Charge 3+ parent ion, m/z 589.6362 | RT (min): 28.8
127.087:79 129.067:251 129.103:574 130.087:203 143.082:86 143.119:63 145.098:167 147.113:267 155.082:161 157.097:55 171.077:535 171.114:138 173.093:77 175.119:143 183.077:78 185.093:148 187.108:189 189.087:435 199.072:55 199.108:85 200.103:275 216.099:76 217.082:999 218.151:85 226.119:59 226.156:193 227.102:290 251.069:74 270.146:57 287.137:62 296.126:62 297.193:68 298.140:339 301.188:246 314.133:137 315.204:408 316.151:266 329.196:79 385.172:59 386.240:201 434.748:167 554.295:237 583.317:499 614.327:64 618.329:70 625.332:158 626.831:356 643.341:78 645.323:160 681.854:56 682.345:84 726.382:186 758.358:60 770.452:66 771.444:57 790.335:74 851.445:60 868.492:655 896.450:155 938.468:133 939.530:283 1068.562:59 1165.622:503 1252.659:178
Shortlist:
- TDVAQSPEAPKQEAPAK | 99%
PTMs: none | Mass error: +1.2 ppm | Share of listed intensity explained: 74% | Backbone bonds with an ion: 13 of 16 | Organism: Homo sapiens | Measured neutral mass: 1765.887 Da | Residues whose order the peaks leave open: T1-D2, A4-Q5, Q12-E13
Fragment assignments:
147.113: y1
218.151: y2
315.204: y3
386.240: y4
643.341: y6
771.444: y7
868.492: y8
434.748: y8++
939.530: y9
1068.562: y10
1165.622: y11
583.317: y11++
1252.659: y12
626.831: y12++
726.382: y14++
217.082: b2
316.151: b3
129.103: y1-H2O
130.087: y1-NH3
297.193: y3-H2O
625.332: y6-H2O
681.854: y13-H2O++
682.345: y13-NH3++
199.072: b2-H2O
298.140: b3-H2O
189.087: a2
143.119: VA-CO internal
157.097: SP-CO internal
171.114: VA internal
185.093: SP internal
199.108: PE-CO internal
200.103: AQ internal
216.099: QS internal
226.156: PK internal
227.102: PE internal
287.137: AQS internal
296.126: SPE-H2O internal
314.133: SPE internal
385.172: SPEA internal
554.295: PKQEA internal

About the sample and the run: The sample was prepared from Homo sapiens. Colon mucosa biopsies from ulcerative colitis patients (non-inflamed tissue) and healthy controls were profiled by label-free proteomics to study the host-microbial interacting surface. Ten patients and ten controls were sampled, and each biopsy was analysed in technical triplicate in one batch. The sample: material: colon mucosa biopsy (sigmoid); clinical group: healthy control; method: nanoLC C18, Q Exactive Plus, positive DDA, label-free. Fragmentation was done with HCD.